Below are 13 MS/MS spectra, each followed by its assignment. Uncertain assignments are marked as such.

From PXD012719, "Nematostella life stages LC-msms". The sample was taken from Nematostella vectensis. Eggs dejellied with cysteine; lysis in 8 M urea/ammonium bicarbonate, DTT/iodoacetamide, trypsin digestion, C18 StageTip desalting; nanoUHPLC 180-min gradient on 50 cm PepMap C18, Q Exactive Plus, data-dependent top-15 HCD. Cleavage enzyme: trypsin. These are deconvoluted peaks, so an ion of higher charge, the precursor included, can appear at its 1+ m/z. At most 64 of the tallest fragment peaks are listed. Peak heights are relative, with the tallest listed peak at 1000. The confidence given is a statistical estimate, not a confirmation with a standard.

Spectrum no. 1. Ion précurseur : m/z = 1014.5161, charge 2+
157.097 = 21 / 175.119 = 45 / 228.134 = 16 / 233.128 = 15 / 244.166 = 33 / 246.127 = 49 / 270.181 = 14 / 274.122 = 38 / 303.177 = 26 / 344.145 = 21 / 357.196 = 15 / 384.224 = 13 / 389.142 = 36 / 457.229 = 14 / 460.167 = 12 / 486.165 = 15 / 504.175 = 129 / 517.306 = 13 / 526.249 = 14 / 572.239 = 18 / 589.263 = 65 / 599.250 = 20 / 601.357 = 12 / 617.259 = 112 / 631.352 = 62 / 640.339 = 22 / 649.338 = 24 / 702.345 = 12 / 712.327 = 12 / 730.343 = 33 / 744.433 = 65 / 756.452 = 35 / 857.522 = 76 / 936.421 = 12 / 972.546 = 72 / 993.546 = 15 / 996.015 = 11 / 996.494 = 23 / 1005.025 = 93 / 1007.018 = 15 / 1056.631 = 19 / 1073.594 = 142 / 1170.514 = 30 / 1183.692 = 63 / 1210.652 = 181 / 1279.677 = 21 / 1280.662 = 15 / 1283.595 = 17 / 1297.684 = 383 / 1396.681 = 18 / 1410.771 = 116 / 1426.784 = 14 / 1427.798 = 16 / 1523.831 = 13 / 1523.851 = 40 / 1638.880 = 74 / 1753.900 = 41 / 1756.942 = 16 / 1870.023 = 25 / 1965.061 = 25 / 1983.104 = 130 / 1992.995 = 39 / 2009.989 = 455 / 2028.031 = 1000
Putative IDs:
#1 C(cam)LDDLISHTDIINTIQR picked at isotope +1: high, 99%
From protein: Activator 1 subunit 5 (NEMVEDRAFT_v1g166542, A7S523)
Fragment ions: 175.119 -> y1 | 303.177 -> y2 | 517.306 -> y4 | 631.352 -> y5 | 744.433 -> y6 | 857.522 -> y7 | 972.546 -> y8 | 1073.594 -> y9 | 1210.652 -> y10 | 1297.684 -> y11 | 649.338 -> y11(2+) | 1410.771 -> y12 | 1523.851 -> y13 | 1638.880 -> y14 | 1753.900 -> y15 | 274.122 -> b2 | 504.175 -> b4 | 617.259 -> b5 | 730.343 -> b6 | 1170.514 -> b10 | 1283.595 -> b11 | 1396.681 -> b12 | 1279.677 -> y11-18 | 1280.662 -> y11-17 | 640.339 -> y11-18(2+) | 486.165 -> b4-18 | 599.250 -> b5-18 | 712.327 -> b6-18 | 936.421 -> b8-18 | 246.127 -> a2 | 589.263 -> a5 | 702.345 -> a6 | 228.134 -> internal IN | 344.145 -> internal LDD | 457.229 -> internal LDDL

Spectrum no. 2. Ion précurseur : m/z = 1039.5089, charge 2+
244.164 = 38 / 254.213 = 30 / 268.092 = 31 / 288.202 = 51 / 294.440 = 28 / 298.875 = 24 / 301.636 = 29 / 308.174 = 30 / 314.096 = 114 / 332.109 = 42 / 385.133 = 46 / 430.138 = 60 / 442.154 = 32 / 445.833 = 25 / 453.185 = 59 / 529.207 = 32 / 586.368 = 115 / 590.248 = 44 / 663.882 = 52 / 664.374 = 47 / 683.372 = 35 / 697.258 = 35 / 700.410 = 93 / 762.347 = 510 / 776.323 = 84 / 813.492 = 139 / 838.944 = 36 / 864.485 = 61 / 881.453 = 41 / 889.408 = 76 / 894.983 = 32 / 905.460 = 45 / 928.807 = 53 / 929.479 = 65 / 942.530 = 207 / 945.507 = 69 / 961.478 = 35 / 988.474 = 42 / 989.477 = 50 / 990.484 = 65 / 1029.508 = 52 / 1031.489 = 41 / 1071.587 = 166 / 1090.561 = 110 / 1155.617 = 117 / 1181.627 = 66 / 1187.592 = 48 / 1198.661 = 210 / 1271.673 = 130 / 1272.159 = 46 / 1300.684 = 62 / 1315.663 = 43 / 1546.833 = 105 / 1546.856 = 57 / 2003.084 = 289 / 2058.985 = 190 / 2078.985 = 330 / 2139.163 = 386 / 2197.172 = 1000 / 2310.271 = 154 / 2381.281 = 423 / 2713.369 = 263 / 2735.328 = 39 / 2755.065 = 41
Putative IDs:
#1 EWHHWLVVNIPGC(cam)DVSK picked at isotope +2: low, 40%
Fragment ions: 762.347 -> y7 | 989.477 -> y9 | 1187.592 -> y11 | 1300.684 -> y12 | 453.185 -> b3 | 590.248 -> b4 | 776.323 -> b5 | 889.408 -> b6 | 988.474 -> b7 | 1029.508 -> p-18(2+) | 990.484 -> y9 M+1

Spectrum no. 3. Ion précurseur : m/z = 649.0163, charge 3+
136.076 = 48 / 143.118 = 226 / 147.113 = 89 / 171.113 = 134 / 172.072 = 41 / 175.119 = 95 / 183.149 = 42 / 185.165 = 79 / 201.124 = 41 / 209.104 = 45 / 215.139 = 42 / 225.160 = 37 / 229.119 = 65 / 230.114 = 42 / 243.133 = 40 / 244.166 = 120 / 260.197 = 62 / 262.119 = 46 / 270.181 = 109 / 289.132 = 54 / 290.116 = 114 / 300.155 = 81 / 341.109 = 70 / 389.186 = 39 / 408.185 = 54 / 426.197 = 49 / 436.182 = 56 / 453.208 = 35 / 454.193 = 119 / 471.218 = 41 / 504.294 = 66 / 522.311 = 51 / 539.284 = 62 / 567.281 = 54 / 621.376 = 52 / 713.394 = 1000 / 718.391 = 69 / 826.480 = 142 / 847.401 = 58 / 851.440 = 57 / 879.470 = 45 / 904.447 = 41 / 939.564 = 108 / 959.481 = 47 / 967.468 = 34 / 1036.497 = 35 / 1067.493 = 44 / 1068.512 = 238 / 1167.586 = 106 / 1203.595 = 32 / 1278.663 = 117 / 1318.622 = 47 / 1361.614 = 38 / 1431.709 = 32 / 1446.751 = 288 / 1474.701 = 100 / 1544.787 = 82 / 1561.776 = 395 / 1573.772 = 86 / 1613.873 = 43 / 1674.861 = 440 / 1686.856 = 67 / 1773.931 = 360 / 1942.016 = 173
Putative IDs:
#1 GIVIDGWRDTISVC(cam)KPK picked at isotope +1: medium, 65%
Fragment ions: 147.113 -> y1 | 244.166 -> y2 | 718.391 -> y6 | 1446.751 -> y12 | 1561.776 -> y13 | 1674.861 -> y14 | 1773.931 -> y15 | 171.113 -> b2 | 270.181 -> b3 | 143.118 -> a2

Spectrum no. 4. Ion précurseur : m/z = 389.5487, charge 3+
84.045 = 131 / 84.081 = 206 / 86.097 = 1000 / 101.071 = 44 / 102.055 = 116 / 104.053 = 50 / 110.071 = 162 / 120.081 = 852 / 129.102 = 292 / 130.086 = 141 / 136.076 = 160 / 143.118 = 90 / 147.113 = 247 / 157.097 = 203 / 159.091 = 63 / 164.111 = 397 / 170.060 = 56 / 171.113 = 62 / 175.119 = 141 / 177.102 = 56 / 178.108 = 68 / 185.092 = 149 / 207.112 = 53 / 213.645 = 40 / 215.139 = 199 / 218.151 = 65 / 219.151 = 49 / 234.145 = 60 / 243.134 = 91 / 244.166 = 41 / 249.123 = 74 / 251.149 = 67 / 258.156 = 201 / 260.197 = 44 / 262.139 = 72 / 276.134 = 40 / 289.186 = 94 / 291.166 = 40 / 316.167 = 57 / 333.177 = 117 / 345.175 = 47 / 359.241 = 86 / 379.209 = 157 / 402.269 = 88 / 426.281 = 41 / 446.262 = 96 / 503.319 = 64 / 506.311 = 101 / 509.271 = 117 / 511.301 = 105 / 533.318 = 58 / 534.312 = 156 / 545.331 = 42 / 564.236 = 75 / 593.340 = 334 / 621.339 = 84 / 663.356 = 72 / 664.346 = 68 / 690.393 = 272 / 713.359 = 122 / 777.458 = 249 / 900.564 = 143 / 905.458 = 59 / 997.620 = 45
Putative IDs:
#1 RTPVGFFQSK: high, 99%
Mass error: -0.1 ppm | From protein: Vitellogenin (NEMVEDRAFT_v1g205229, A7S177) | Peptide ends: one end was not made by the enzyme
Fragment ions: 147.113 -> y1 | 234.145 -> y2 | 509.271 -> y4 | 713.359 -> y6 | 258.156 -> b2 | 178.108 -> b3(2+) | 511.301 -> b5 | 129.102 -> y1-18 | 130.086 -> y1-17 | 345.175 -> y3-17 | 84.045 -> immonium Q-17 | 84.081 -> immonium K-17 | 101.071 -> immonium Q | 120.081 -> immonium F

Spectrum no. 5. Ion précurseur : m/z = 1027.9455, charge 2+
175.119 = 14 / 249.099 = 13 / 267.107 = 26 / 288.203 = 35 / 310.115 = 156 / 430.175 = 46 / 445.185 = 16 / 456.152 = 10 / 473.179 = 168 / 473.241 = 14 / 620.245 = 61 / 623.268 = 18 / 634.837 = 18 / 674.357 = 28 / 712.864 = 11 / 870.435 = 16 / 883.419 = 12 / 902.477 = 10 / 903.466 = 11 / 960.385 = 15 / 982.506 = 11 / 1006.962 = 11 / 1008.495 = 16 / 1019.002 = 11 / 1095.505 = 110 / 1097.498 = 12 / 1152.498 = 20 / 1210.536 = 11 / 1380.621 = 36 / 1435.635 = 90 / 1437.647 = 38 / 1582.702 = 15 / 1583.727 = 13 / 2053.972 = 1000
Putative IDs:
#1 (carb)-EHYFPQDPDFITDEMK: low, 40%
Fragment ions: 623.268 -> y5 | 883.419 -> y7 | 1095.505 -> y9 | 1210.536 -> y10 | 1435.635 -> y12 | 1582.702 -> y13 | 310.115 -> b2 | 473.179 -> b3 | 620.245 -> b4 | 960.385 -> b7 | 445.185 -> a3 | 473.241 -> internal PDFI

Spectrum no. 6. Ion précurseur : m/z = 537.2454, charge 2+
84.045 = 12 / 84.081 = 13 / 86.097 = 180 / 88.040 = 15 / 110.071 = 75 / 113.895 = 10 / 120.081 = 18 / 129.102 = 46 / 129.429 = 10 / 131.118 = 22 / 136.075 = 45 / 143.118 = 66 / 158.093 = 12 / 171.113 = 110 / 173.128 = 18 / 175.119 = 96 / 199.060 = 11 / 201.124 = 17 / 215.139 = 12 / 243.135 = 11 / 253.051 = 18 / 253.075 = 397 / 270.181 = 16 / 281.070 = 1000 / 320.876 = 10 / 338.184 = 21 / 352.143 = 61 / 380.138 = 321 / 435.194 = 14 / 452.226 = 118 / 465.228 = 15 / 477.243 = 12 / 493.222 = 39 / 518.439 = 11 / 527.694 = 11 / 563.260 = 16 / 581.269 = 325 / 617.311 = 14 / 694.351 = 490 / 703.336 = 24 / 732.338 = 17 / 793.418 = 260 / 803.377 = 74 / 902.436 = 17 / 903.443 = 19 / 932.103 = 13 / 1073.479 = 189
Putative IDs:
#1 C(pyrocam)HVIENYR: medium, 75%
Fragment ions: 175.119 -> y1 | 338.184 -> y2 | 452.226 -> y3 | 581.269 -> y4 | 694.351 -> y5 | 793.418 -> y6 | 281.070 -> b2 | 380.138 -> b3 | 493.222 -> b4 | 158.093 -> y1-17 | 435.194 -> y3-17 | 563.260 -> y4-18 | 253.075 -> a2 | 352.143 -> a3 | 465.228 -> a4 | 1073.479 -> p | 215.139 -> internal IE-28 | 243.135 -> internal IE | 84.045 -> immonium E-18 | 86.097 -> immonium L/I | 110.071 -> immonium H | 136.075 -> immonium Y

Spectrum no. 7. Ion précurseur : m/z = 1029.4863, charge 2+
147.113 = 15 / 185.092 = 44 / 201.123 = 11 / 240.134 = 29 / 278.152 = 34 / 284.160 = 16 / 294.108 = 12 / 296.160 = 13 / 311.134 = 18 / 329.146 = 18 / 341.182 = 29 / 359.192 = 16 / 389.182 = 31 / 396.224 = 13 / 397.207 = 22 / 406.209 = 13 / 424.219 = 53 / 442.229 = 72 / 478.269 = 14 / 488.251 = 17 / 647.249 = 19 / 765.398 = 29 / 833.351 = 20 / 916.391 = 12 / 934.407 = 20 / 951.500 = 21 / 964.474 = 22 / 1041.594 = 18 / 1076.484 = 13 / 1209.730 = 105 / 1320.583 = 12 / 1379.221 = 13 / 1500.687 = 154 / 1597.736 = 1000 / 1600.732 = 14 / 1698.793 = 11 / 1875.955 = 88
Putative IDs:
#1 GSLTTPPC(cam)YESVTWTVMK picked at isotope +1: fairly high, 90%
From protein: carbonic anhydrase (NEMVEDRAFT_v1g90817, A7RRH8)
Fragment ions: 147.113 -> y1 | 278.152 -> y2 | 478.269 -> y4 | 765.398 -> y6 | 951.500 -> y8 | 1500.687 -> y12 | 1597.736 -> y13 | 1698.793 -> y14 | 359.192 -> b4 | 240.134 -> b3-18 | 341.182 -> b4-18 | 442.229 -> b5-18 | 201.123 -> internal SL | 296.160 -> internal TPP | 389.182 -> internal TWT | 397.207 -> internal TTPP | 488.251 -> internal VTWT | 647.249 -> internal PPC(cam)YE

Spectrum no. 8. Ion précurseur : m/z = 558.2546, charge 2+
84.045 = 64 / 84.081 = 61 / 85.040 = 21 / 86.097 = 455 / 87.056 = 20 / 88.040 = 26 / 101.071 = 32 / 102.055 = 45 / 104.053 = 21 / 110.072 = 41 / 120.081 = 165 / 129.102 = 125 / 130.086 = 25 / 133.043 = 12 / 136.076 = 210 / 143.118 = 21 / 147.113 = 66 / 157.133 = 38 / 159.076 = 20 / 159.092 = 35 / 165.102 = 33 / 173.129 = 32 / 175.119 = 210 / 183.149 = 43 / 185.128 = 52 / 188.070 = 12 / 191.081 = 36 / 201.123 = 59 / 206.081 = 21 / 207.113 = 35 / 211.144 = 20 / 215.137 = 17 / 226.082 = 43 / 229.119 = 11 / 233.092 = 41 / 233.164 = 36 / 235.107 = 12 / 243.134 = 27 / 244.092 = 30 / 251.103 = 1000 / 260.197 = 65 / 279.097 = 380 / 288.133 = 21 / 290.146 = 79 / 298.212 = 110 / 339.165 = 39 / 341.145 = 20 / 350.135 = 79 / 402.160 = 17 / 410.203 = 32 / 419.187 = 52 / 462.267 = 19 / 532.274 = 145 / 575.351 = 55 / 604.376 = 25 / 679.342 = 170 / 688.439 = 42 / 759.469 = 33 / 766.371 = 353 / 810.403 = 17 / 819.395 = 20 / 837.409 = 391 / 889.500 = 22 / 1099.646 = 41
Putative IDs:
#1 DYASFLEDR: high, 99%
Mass error: +1.4 ppm | Peptide ends: one end was not made by the enzyme
Fragment ions: 175.119 -> y1 | 290.146 -> y2 | 419.187 -> y3 | 532.274 -> y4 | 679.342 -> y5 | 766.371 -> y6 | 837.409 -> y7 | 279.097 -> b2 | 350.135 -> b3 | 402.160 -> y3-17 | 819.395 -> y7-18 | 410.203 -> y7-18(2+) | 88.040 -> a1 | 251.103 -> a2 | 159.076 -> internal AS | 207.113 -> internal YA-28 | 215.137 -> internal LE-28 | 235.107 -> internal YA | 243.134 -> internal LE | 84.045 -> immonium E-18 | 86.097 -> immonium L/I | 102.055 -> immonium E | 120.081 -> immonium F | 136.076 -> immonium Y

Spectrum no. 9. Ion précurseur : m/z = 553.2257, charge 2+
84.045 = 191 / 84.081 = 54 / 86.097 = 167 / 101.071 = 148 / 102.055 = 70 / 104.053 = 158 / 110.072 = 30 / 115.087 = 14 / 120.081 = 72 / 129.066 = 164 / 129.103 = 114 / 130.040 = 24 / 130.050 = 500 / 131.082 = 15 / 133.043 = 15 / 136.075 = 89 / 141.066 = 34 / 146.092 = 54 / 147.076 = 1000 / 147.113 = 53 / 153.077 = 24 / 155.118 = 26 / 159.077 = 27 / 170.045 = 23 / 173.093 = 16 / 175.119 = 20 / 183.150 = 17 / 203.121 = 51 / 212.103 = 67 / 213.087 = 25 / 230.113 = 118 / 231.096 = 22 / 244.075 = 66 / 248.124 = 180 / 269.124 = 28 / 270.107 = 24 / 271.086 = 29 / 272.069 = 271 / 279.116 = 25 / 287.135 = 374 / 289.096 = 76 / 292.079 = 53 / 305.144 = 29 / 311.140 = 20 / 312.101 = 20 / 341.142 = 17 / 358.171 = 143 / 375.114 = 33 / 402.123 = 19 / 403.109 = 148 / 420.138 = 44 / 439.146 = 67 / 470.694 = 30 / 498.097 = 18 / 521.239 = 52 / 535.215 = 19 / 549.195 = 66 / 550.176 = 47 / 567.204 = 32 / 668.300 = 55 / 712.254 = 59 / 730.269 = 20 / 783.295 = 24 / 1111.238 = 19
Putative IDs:
#1 QC(cam)MFYAGTQ: high, 99%
Mass error: -0.0 ppm | From protein: Toxin NvePTx1 (v1g239401, A7RMN1) | Peptide ends: one end was not made by the enzyme
Fragment ions: 147.076 -> y1 | 248.124 -> y2 | 305.144 -> y3 | 289.096 -> b2 | 420.138 -> b3 | 567.204 -> b4 | 730.269 -> b5 | 129.066 -> y1-18 | 130.050 -> y1-17 | 230.113 -> y2-18 | 231.096 -> y2-17 | 287.135 -> y3-18 | 358.171 -> y4-18 | 521.239 -> y5-18 | 668.300 -> y6-18 | 271.086 -> b2-18 | 272.069 -> b2-17 | 402.123 -> b3-18 | 403.109 -> b3-17 | 549.195 -> b4-18 | 550.176 -> b4-17 | 712.254 -> b5-18 | 783.295 -> b6-18 | 101.071 -> a1 | 131.082 -> internal GT-28 | 141.066 -> internal GT-18 | 159.077 -> internal GT | 279.116 -> internal MF | 292.079 -> internal C(cam)M | 311.140 -> internal FY | 439.146 -> internal C(cam)MF | 84.045 -> immonium Q-17 | 104.053 -> immonium M | 120.081 -> immonium F | 133.043 -> immonium C(cam) | 136.075 -> immonium Y

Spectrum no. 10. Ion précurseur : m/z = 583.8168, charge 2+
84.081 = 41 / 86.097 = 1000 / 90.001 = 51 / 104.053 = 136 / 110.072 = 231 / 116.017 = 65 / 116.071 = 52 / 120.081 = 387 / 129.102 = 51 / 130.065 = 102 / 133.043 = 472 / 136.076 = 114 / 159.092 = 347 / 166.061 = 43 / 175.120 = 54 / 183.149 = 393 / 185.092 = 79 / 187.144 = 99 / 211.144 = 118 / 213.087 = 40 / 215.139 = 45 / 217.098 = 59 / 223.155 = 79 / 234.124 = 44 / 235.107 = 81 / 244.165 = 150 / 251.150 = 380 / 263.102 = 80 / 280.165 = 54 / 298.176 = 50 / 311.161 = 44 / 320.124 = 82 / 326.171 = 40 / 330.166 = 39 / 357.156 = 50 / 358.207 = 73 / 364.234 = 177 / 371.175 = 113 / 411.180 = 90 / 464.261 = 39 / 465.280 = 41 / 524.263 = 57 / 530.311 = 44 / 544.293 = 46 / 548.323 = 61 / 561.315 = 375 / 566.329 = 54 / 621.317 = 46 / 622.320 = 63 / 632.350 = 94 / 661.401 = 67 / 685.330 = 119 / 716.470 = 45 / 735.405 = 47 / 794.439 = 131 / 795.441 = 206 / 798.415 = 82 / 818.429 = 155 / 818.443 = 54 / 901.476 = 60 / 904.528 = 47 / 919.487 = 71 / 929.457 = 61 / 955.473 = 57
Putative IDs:
#1 FDGMVLFLPK: very low, 30%
Fragment ions: 244.165 -> y2 | 716.470 -> y6 | 904.528 -> y8 | 263.102 -> b2 | 320.124 -> b3 | 129.102 -> y1-18 | 235.107 -> a2 | 84.081 -> immonium K-17 | 86.097 -> immonium L/I | 104.053 -> immonium M | 120.081 -> immonium F

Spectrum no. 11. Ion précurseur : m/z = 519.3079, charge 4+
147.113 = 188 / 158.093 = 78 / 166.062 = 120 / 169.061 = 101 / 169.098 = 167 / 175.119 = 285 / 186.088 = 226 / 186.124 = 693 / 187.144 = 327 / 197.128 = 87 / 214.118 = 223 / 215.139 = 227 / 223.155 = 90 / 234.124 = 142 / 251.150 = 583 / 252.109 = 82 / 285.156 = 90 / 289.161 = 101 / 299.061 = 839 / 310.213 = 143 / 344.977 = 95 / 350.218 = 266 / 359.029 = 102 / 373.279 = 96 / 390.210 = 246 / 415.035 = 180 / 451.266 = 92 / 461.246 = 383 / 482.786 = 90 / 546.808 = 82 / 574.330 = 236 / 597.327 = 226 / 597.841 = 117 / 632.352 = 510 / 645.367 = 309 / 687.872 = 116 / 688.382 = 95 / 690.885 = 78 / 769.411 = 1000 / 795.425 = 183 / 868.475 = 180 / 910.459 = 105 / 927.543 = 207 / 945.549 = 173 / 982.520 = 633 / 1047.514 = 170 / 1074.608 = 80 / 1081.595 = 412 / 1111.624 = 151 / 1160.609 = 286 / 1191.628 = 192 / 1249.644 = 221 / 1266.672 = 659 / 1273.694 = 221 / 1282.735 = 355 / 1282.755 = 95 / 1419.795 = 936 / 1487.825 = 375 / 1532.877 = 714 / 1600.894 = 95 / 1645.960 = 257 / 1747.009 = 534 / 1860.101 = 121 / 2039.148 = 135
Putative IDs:
#1 NVITILHGELERLPDIIK picked at isotope +1: high, 99%
From protein: Dynamin N-terminal domain-containing protein (NEMVEDRAFT_v1g246830, A7SQU9)
Fragment ions: 147.113 -> y1 | 373.279 -> y3 | 187.144 -> y3(2+) | 1282.735 -> y11 | 1419.795 -> y12 | 1532.877 -> y13 | 1645.960 -> y14 | 1747.009 -> y15 | 1860.101 -> y16 | 214.118 -> b2 | 688.382 -> b12(2+) | 186.124 -> a2

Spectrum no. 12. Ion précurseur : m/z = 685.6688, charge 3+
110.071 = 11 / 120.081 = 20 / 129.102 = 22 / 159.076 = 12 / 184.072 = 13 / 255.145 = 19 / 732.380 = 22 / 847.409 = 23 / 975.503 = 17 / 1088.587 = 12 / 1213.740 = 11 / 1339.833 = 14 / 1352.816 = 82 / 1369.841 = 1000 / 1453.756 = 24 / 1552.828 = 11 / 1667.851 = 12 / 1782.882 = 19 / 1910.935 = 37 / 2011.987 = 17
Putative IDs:
#1 (carb)-TGADDVHEVLKDGQVLC(cam)R: very low, 35%
Fragment ions: 732.380 -> y6 | 847.409 -> y7 | 975.503 -> y8 | 1088.587 -> y9 | 1453.756 -> y12 | 1552.828 -> y13 | 1667.851 -> y14 | 1782.882 -> y15 | 1910.935 -> y17 | 184.072 -> b2-18 | 110.071 -> immonium H

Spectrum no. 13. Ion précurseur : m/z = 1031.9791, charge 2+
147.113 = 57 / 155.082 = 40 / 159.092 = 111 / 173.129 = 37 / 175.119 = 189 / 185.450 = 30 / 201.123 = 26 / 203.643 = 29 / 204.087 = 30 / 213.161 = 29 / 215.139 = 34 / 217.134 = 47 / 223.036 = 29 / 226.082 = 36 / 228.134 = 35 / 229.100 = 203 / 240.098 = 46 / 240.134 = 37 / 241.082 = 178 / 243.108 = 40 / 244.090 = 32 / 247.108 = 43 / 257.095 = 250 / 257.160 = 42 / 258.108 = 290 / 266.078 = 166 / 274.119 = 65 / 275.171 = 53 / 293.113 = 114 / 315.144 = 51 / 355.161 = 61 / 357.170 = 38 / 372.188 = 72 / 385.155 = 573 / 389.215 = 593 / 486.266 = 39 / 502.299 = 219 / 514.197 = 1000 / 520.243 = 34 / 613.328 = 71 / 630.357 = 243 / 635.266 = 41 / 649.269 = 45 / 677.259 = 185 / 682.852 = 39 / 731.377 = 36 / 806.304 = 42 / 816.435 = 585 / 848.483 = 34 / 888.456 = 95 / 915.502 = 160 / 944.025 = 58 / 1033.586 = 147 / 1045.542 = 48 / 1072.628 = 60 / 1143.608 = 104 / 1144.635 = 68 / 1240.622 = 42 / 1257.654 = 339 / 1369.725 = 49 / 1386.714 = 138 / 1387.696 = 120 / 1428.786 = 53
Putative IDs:
#1 C(pyrocam)LQEYENLDVWQINQK: medium, 75%
Fragment ions: 147.113 -> y1 | 275.171 -> y2 | 389.215 -> y3 | 502.299 -> y4 | 630.357 -> y5 | 816.435 -> y6 | 915.502 -> y7 | 1143.608 -> y9 | 1257.654 -> y10 | 1386.714 -> y11 | 257.095 -> b2 | 385.155 -> b3 | 514.197 -> b4 | 677.259 -> b5 | 806.304 -> b6 | 257.160 -> y2-18 | 372.188 -> y3-17 | 613.328 -> y5-17 | 1240.622 -> y10-17 | 229.100 -> a2 | 649.269 -> a5 | 228.134 -> internal NL | 240.098 -> internal QE-18 | 243.108 -> internal NQ | 258.108 -> internal QE | 293.113 -> internal EY | 315.144 -> internal WQ | 520.243 -> internal YENL | 159.092 -> immonium W